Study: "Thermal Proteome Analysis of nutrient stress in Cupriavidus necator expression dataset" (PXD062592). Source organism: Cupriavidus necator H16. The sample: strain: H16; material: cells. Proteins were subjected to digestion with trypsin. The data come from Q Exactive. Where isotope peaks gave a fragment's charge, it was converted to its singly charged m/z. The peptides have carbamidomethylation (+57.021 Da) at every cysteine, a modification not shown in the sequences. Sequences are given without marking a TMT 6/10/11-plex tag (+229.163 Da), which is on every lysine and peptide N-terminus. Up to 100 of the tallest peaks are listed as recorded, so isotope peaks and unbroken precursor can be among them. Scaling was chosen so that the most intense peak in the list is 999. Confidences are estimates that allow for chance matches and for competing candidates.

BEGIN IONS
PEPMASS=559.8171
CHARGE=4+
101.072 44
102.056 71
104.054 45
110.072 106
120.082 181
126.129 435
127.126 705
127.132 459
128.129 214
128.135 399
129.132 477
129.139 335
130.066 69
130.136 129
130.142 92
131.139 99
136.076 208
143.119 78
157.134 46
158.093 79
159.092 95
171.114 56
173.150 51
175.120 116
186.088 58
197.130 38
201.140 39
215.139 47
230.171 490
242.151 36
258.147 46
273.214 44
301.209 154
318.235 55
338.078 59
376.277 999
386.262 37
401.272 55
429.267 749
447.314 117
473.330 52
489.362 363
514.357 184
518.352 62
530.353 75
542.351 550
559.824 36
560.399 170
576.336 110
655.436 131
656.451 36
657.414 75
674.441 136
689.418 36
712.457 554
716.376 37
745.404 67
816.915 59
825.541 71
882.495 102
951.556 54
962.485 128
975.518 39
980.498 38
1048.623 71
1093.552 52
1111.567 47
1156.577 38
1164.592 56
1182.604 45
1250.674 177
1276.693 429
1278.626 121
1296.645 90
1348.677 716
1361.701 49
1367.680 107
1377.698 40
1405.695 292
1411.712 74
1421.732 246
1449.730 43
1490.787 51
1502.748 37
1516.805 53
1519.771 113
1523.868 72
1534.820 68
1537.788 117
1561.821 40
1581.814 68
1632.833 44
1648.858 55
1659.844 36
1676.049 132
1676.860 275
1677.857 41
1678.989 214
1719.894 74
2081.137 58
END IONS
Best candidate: AQILGLANAGGDTINAIK plus a potassium ion in place of a proton (+37.956 Da), site not determined
Match confidence: very likely
From protein: ABC transporter substrate-binding protein (H16_A3660, Q0K5K4)
Residues: 222-239
What each peak is: 101.072 -> immonium Q | 126.129 -> reporter ion | 127.126 -> reporter ion | 127.132 -> reporter ion | 128.129 -> reporter ion | 128.135 -> reporter ion | 129.132 -> reporter ion | 129.139 -> reporter ion | 130.136 -> reporter ion | 130.142 -> reporter ion | 131.139 -> reporter ion | 143.119 -> int(LG-CO) | 158.093 -> int(AN-CO) | 171.114 -> int(LG) | 186.088 -> int(AN) | 197.130 -> int(TI-H2O) | 215.139 -> int(TI) | 230.171 -> intact tag | 242.151 -> int(QI) | 273.214 -> a1 | 301.209 -> b1 | 376.277 -> y1 | 401.272 -> a2 | 429.267 -> b2 | 489.362 -> y2 | 514.357 -> a3 | 542.351 -> b3 | 655.436 -> b4 | 657.414 -> y4-NH3 | 674.441 -> y4 | 712.457 -> b5 | 825.541 -> b6 | 1348.677 -> b12 | 1411.712 -> y12 | 1421.732 -> a13 | 1449.730 -> b13 | 1581.814 -> y14 | 1648.858 -> a15 | 1659.844 -> b15-NH3 | 1676.860 -> b15 | 1677.857 -> b15 M+1